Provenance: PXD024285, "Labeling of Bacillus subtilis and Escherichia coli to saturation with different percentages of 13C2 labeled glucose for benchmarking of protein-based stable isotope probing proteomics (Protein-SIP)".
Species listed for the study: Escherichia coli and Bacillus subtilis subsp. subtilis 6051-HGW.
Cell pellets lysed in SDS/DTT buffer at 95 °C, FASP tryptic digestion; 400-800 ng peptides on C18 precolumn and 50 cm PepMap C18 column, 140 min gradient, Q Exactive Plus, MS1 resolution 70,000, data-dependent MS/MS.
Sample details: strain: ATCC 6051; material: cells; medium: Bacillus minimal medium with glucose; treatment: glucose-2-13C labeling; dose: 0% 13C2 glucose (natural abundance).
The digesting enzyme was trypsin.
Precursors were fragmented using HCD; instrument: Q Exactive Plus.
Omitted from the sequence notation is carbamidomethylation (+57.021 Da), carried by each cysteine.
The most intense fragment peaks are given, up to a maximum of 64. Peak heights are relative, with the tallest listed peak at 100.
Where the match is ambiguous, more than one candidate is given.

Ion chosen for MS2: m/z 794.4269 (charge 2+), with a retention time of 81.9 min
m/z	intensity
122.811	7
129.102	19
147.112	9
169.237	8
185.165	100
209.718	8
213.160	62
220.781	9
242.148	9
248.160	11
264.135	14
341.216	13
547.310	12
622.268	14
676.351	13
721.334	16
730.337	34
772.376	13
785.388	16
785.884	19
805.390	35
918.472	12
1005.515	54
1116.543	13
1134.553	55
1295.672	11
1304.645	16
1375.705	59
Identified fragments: [(147.112, "y1"), (248.160, "y2"), (547.310, "y5"), (676.351, "y6"), (805.390, "y7"), (918.472, "y8"), (1005.515, "y9"), (1134.553, "y10"), (1304.645, "y12"), (1375.705, "y13"), (213.160, "b2"), (341.216, "b4"), (129.102, "y1-H2O"), (1116.543, "y10-H2O"), (185.165, "a2"), (242.148, "int(IAG)")]
Top candidate: VIAGLESIEEGEITK, almost certain
Modified residues: none | Mass error: -0.7 ppm | Explained intensity: 75% | Backbone bonds with an ion: 11 of 14 | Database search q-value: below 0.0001 | Measured neutral mass: 1586.839 Da | Residues whose order the peaks leave open: V1-I2, G11-I13